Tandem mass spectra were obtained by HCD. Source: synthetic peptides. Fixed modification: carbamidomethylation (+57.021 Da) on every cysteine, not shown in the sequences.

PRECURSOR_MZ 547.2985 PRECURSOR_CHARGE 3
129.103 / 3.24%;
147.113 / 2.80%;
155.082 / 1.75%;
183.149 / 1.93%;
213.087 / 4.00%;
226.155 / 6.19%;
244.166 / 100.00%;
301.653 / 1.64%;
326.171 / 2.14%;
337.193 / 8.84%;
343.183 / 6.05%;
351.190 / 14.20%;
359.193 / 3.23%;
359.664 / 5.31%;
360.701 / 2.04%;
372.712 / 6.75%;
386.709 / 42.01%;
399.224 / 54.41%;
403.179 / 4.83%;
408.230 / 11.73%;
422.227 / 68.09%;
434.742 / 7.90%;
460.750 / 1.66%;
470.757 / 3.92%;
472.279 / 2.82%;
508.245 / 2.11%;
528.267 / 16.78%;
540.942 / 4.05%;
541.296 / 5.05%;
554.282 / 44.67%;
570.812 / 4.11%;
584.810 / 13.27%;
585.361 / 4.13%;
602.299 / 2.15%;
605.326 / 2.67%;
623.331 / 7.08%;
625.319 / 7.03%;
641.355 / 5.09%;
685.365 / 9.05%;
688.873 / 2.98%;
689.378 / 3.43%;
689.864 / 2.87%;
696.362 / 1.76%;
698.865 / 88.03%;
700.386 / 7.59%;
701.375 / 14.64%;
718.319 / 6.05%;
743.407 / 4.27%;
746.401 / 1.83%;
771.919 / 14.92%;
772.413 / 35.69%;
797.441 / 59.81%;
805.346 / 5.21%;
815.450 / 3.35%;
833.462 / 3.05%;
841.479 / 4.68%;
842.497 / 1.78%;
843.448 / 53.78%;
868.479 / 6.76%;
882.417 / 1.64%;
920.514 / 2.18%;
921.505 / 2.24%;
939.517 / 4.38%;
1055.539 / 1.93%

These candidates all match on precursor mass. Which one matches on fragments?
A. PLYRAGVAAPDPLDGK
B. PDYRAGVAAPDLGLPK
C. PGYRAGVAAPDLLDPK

C
b and y ions that find a matching peak: 2 for A, 5 for B and 27 for C.

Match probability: 0.99
Identified fragments:
- 244.166: y2
- 698.865: b14++
- 422.227: b9++
- 797.441: y7
- 399.224: y7++
- 843.448: b9
- 554.282: int(PDLLD)
- 386.709: b8++
- 772.413: b8
- 528.267: b11++
- 771.919: y15++
- 701.375: b7
- 351.190: b7++
- 584.810: b12++
- 434.742: y8++
- 700.386: y6
- 868.479: y8
- 226.155: y2-H2O
- 641.355: b13++
- 541.296: parent-H2O+++
- 939.517: y9
- 743.407: y14++
- 585.361: y5
- 213.087: int(PD)
- 470.757: b10++
- 815.450: a9
- 129.103: y1-H2O
- 359.193: y3
- 689.864: b14-H2O++
- 472.279: y4
- 147.113: y1
- 921.505: y9-H2O
- 602.299: b6
- 326.171: int(PDL)
- 155.082: b2
- 301.653: b6++